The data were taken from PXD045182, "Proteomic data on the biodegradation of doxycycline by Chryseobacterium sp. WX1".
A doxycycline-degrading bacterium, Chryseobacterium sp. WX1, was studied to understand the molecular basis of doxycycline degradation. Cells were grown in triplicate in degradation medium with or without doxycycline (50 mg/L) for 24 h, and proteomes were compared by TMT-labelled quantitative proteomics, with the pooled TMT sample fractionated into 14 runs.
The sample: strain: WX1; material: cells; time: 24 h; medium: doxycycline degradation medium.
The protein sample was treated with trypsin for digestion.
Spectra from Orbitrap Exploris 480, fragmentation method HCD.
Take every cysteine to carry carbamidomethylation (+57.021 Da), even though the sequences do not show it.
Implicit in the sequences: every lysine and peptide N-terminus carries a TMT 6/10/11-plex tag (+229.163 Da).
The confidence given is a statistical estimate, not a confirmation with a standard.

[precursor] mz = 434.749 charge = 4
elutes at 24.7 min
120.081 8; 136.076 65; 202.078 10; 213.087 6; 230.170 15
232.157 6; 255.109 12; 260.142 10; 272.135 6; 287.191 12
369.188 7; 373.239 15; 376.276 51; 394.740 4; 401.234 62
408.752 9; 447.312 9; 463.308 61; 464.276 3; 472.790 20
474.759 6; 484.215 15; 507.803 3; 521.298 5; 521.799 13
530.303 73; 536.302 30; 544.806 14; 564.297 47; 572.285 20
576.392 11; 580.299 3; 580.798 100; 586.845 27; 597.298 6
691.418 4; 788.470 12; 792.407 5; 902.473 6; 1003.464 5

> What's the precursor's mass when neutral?
M = (m/z − 1.00728) × 4 = 1734.967 Da.

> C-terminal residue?
It is lysine (K).

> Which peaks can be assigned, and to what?
376.276 -> y1, 463.308 -> y2, 232.157 -> y2(2+), 576.392 -> y3, 691.418 -> y4, 788.470 -> y5, 394.740 -> y5(2+), 472.790 -> y6(2+), 530.303 -> y7(2+), 586.845 -> y8(2+), 287.191 -> b1, 401.234 -> b2, 564.297 -> b3, 792.407 -> b5, 474.759 -> b6(2+), 580.798 -> b8(2+), 464.276 -> y6-NH3(2+), 521.298 -> y7-H2O(2+), 572.285 -> b8-NH3(2+), 373.239 -> a2, 536.302 -> a3, 213.087 -> internal-PD, 272.135 -> internal-DR, 369.188 -> internal-DRP, 484.215 -> internal-DRPD, 136.076 -> imm Y, 230.170 -> intact tag

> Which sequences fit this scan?
GNYLDRPDISK
Conf.: 99%

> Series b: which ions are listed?
b1, b2, b3, b5, b6 and b8.

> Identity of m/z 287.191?
It is b1 at m/z 287.191: the first residue (G), charge 1+.

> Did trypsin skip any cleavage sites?
Count: 0.